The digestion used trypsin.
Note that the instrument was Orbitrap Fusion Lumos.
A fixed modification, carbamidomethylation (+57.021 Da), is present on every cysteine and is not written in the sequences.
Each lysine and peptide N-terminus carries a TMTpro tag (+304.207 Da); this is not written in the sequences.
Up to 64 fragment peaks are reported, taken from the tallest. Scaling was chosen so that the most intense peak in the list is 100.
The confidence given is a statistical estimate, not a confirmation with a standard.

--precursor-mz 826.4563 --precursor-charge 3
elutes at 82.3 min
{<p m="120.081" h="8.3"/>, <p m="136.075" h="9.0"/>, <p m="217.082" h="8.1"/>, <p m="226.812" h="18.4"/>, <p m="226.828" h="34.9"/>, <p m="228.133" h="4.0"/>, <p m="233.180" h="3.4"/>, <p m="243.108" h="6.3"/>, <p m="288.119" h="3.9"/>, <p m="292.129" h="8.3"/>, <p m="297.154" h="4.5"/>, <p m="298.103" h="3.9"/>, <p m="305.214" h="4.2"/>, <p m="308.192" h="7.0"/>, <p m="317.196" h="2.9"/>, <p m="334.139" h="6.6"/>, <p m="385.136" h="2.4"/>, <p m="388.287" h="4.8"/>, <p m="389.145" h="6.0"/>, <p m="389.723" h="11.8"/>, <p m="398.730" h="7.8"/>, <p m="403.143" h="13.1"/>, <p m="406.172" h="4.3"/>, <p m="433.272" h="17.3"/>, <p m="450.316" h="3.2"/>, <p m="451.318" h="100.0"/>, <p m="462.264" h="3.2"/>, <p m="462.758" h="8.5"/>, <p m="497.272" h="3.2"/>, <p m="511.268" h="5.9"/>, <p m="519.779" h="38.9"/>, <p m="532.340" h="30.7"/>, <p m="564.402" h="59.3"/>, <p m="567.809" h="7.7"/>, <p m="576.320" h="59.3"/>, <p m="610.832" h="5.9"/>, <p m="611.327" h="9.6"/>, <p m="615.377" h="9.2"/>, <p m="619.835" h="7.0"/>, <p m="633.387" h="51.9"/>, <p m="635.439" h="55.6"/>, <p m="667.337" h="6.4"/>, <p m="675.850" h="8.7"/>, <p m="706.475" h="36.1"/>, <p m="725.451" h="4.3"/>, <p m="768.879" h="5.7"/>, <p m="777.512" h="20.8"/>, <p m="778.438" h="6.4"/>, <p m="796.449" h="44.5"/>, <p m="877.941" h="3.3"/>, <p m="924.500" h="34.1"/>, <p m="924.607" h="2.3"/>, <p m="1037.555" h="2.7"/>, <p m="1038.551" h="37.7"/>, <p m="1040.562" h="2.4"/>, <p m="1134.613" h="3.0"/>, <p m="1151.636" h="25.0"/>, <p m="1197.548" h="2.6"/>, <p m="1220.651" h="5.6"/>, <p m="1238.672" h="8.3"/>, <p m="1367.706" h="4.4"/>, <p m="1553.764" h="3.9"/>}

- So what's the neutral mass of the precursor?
  Neutral mass = 3 × (m/z − 1.00728) = 2476.347 Da.

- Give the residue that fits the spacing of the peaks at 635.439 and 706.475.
  Here the gap is 71.036, a match for alanine (A) with its residue mass of 71.037.

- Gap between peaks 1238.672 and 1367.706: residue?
  The peaks are 129.034 apart, matching glutamate (E) with residue mass 129.043.

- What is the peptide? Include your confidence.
  1) QVTYQNLSEADFAAALK | 0.99

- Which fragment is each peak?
  120.08 -> immonium F | 136.08 -> immonium Y | 217.08 -> int. SE | 228.13 -> int. NL | 243.11 -> int. QN | 288.12 -> int. SEA | 292.13 -> int. YQ | 305.21 -> tag ion | 334.14 -> int. ADF | 403.14 -> int. SEAD | 406.17 -> int. YQN | 433.27 -> b1 | 451.32 -> y1 | 532.34 -> b2 | 564.40 -> y2 | 615.38 -> b3-H2O | 633.39 -> b3 | 635.44 -> y3 | 706.48 -> y4 | 777.51 -> y5 | 778.44 -> b4-H2O | 796.45 -> b4 | 924.50 -> b5 | 1038.55 -> b6 | 1134.61 -> b7-NH3 | 1151.64 -> b7 | 1220.65 -> b8-H2O | 1238.67 -> b8 | 1367.71 -> b9 | 1553.76 -> b11

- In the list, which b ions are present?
  b1, b2, b3, b4, b5, b6, b7, b8, b9 and b11.